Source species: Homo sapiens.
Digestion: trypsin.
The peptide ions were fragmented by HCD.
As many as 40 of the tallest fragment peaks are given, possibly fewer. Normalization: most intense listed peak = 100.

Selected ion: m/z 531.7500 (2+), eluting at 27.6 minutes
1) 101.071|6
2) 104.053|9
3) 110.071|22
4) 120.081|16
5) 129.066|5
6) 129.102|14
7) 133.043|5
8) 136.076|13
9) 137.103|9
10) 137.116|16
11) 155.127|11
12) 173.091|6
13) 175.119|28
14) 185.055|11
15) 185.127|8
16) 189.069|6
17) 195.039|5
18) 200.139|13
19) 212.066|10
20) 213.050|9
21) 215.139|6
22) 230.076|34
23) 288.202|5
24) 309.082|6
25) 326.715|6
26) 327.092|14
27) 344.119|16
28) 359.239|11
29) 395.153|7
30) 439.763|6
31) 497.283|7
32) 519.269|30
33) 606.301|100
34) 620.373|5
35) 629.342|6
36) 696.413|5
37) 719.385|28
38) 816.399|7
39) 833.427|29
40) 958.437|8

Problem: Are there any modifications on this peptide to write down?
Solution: Yes. On the peptide: carbamidomethylation on C6.

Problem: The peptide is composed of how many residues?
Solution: Residue count: 9.

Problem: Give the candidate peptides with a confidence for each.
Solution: DNNLSC[Carbamidomethyl]ALR
Certainty: secure

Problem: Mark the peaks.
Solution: 133.043 is immonium C(cam), 175.119 is y1, 185.127 is internal AL, 212.066 is b2-H2O, 213.050 is b2-NH3, 230.076 is b2, 288.202 is y2, 327.092 is b3-NH3, 344.119 is b3, 359.239 is y3, 519.269 is y4, 606.301 is y5, 719.385 is y6, 816.399 is y7-NH3, 833.427 is y7

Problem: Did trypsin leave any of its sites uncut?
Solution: No.